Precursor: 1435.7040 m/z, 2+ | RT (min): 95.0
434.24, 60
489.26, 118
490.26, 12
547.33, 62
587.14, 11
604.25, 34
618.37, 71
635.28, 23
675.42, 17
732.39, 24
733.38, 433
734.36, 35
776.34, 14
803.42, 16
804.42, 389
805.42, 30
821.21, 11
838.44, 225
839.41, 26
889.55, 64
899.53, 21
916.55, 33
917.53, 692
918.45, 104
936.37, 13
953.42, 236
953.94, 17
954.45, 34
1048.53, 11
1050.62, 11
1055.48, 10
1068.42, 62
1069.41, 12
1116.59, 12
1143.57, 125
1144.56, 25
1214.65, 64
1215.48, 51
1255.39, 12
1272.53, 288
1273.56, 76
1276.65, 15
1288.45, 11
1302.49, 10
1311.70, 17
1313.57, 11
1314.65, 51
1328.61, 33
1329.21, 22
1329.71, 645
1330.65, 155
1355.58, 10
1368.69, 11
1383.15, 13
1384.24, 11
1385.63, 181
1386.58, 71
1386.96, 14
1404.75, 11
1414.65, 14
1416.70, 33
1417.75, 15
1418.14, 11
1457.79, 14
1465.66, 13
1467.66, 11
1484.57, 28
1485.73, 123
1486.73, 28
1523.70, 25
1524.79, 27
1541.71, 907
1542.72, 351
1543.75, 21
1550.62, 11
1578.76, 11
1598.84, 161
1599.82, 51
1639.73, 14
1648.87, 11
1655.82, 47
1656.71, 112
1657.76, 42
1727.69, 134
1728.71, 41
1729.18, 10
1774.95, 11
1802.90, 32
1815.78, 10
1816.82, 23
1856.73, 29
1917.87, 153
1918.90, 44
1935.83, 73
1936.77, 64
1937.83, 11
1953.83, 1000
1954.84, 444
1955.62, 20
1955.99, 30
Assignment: (tmtpro)-ELADALPEADGVLGFDDYADISNR
Probability correct: 0.99
Calculated monoisotopic mass: 2869.3942 Da; Precursor mass error: -0.3 ppm; Intensity explained: 90%; Bond coverage: 19 of 23; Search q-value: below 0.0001; Protein: Ribosomal protein uS12 methylthiotransferase RimO (rimO, A0A291QH62); Location: 92-115; Observed mass: 2869.393 Da; Order not fixed by the main ion series: Y18-A19, I21-R24
Labelled peaks:
ion	m/z
y18	1953.83
y14	1541.71
b6	917.53
b10	1329.71
y18 M+1	1954.84
b4	733.38
b5	804.42
y14 M+1	1542.72
y11	1272.53
y8	953.42
y7	838.44
y12	1385.63
b13	1598.84
b10 M+1	1330.65
b16	1917.87
y16	1727.69
b8	1143.57
b12	1485.73
y4	489.26
y15	1656.71
b6 M+1	918.45
y11 M+1	1273.56
y18-H2O	1935.83
b3	618.37
a6	889.55
b9	1214.65
y9	1068.42
b2	547.33
b1	434.24
y10	1215.48
b13 M+1	1599.82
b14	1655.82
b16 M+1	1918.90
y15 M+1	1657.76
y16 M+1	1728.71
b4 M+1	734.36
y5	604.25
b15	1802.90
b5 M+1	805.42
y17	1856.73
b12 M+1	1486.73
y13	1484.57
y14-NH3	1524.79
y7 M+1	839.41
y14-H2O	1523.70
b8 M+1	1144.56
b6-H2O	899.53
y9 M+1	1069.41
y4 M+1	490.26

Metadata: The sample was prepared from Streptomyces formicae. Recorded for this sample: material: whole-cell biomass; medium: SFM agar; time: 5 days growth. Protein digestion was performed with trypsin. Fragment spectra were generated by CID and measured on Orbitrap Eclipse. Expect fragment mass errors of up to 0.5 m/z.